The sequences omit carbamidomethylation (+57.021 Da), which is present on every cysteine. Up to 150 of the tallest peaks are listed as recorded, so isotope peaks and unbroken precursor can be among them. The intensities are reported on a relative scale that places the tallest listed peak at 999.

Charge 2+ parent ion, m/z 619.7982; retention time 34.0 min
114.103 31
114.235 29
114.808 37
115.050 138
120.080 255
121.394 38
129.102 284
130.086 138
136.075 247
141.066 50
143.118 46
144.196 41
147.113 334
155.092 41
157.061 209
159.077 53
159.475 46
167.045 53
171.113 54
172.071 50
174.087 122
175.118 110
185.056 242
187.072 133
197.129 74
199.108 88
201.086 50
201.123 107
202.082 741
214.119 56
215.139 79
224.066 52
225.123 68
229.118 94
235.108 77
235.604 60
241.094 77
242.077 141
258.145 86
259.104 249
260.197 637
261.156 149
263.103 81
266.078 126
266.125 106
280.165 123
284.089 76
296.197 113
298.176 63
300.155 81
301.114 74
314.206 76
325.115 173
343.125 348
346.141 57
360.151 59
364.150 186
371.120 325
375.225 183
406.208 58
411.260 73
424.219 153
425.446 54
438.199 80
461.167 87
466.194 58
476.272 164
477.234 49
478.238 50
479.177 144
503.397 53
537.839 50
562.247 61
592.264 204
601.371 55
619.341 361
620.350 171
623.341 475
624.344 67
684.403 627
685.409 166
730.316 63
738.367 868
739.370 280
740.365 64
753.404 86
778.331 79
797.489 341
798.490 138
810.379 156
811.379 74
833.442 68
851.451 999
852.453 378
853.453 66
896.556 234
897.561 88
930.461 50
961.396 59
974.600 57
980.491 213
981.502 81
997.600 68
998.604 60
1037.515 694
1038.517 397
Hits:
* SNGELDFTDIK 99%
Precursor error: -0.6 ppm; Intensity explained: 58%; Cleavages seen: 9 of 10; Organism: Flavobacterium johnsoniae; Precursor neutral mass: 1237.582 Da; Order not fixed by the main ion series: S1-N2
Ion assignments: {"120.080": "imm F", "129.102": "y1-H2O+", "130.086": "y1-NH3+", "147.113": "y1+", "159.077": "int(GE-CO)", "172.071": "int(NG)", "174.087": "a2+", "185.056": "b2-NH3+", "187.072": "int(GE)", "201.123": "int(LD-CO)", "202.082": "b2+", "229.118": "int(LD)", "235.108": "int(DF-CO)", "241.094": "b3-H2O+", "242.077": "b3-NH3+", "259.104": "b3+", "260.197": "y2+", "263.103": "int(DF)", "300.155": "int(GEL)", "301.114": "int(NGE)", "346.141": "int(DFT-H2O)", "364.150": "int(DFT)", "371.120": "b4-NH3+", "375.225": "y3+", "476.272": "y4+", "477.234": "int(LDFT)", "479.177": "int(DFTD)", "623.341": "y5+", "624.344": "y5+ M+1", "738.367": "y6+", "739.370": "y6+ M+1", "833.442": "y7-H2O+", "851.451": "y7+", "852.453": "y7+ M+1", "853.453": "y7+ M+2", "961.396": "b9-H2O+", "980.491": "y8+", "981.502": "y8+ M+1", "1037.515": "y9+", "1038.517": "y9+ M+1"}

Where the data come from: The specimen is from Flavobacterium johnsoniae UW101. Protein cleavage by trypsin. Analysis was carried out on Orbitrap Fusion Lumos.